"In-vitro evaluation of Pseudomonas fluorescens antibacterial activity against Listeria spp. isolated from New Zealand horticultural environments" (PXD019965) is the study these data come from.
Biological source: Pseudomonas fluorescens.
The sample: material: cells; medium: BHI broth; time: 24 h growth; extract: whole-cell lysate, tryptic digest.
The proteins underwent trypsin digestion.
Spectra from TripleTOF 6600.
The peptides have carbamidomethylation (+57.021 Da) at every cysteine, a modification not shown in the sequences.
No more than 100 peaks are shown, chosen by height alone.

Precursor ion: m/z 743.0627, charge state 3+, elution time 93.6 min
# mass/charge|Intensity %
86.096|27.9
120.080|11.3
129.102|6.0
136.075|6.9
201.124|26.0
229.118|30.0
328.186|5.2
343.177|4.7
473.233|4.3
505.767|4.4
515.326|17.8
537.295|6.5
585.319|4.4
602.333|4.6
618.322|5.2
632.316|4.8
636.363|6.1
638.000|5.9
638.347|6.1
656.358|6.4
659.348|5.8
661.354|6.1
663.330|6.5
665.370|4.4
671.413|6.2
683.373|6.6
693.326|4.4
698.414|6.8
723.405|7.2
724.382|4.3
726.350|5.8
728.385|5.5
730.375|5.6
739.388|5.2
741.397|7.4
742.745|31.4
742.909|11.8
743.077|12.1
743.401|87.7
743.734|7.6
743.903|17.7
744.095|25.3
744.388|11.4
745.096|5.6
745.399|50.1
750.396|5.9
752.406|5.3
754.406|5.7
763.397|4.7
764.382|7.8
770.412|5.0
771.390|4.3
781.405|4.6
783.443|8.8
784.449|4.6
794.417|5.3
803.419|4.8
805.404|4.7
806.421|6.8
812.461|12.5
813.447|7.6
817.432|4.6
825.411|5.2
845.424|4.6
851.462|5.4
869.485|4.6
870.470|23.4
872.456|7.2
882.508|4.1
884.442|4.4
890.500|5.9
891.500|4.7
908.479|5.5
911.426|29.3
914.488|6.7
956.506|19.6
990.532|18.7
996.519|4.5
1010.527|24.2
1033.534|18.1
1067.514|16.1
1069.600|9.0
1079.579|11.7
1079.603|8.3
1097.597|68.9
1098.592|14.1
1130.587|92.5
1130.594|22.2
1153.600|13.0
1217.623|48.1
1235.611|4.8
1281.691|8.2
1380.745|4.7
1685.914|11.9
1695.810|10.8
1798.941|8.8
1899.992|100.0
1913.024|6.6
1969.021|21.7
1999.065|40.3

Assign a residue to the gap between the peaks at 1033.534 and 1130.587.
Gap 97.053: proline (P), residue mass 97.053.

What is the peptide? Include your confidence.
DLVTLRNPTSPYSFVNYLK (99%)

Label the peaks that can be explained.
86.096 = Imm-L/I | 120.080 = Imm-F | 129.102 = y1-H2O | 136.075 = Imm-Y | 201.124 = a2 | 229.118 = b2 | 328.186 = b3 | 537.295 = y4 | 636.363 = y5 | 698.414 = b6 | 783.443 = y6 | 784.449 = y6 M+1 | 812.461 = b7 | 870.470 = y7 | 1033.534 = y8 | 1069.600 = a10 | 1079.579 = b10-H2O | 1097.597 = b10 | 1098.592 = b10 M+1 | 1130.587 = y9 | 1217.623 = y10 | 1798.941 = y15 | 1899.992 = y16 | 1999.065 = y17

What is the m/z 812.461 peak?
The annotation at m/z 812.461 is b7, which stands for the first 7 residues (DLVTLRN), charge 1+.

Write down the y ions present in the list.
y4, y5, y6, y7, y8, y9, y10, y15, y16 and y17.

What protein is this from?
L-ornithine N(5)-monooxygenase (pvdA_2, A0A8H2RS08), residues 70 to 88 (other genes whose proteins hold it: 30).